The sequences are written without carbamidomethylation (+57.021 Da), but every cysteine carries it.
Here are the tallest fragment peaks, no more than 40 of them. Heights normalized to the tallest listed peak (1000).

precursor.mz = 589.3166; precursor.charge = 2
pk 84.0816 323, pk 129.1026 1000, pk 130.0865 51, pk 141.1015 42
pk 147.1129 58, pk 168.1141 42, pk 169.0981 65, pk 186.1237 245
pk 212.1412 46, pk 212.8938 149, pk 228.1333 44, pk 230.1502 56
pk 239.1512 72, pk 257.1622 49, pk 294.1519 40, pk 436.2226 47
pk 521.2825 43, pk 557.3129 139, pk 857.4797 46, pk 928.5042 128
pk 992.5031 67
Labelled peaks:
K-NH3 immonium: 84.0816
y1-H2O: 129.1026
y1-NH3: 130.0865
y1: 147.1129
b2-H2O: 168.1141
b2-NH3: 169.0981
b2: 186.1237
y2-CH4SO: 230.1502
b3-H2O: 239.1512
b3: 257.1622
y2: 294.1519
y4: 436.2226
parent-CH4SO²⁺: 557.3129
y9-CH4SO: 928.5042
y9: 992.5031
Candidate peptides:
#1 GKAEDKLAAM(ox)K | very high
Modifications: oxidation on M10
Elemental formula: C49H88N14O17S
Calculated monoisotopic mass: 1176.6173 Da
Share of listed intensity explained: 87%
Bond coverage: 5 of 10
Observed mass: 1176.619 Da
Order taken from the database: G1-K2, E4-L7

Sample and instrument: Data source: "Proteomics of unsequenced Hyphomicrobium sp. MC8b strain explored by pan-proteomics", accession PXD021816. Sample origin: Hyphomicrobium sp. MC8b. Differential label-free shotgun proteomics of the unsequenced dichloromethane-degrading bacterium Hyphomicrobium sp. MC8b grown with dichloromethane or methanol as sole carbon source (five biological replicates each in the study), searched against a pan-proteome database of 13 Hyphomicrobium genomes. The aim was to identify proteins needed for dichloromethane degradation, notably the DcmA dehalogenase. The sample: strain: MC8b; material: cells; medium: mineral minimal medium; time: exponential phase; genome: PRJEB40967. Cleavage enzyme: trypsin. MS used: Q Exactive HF.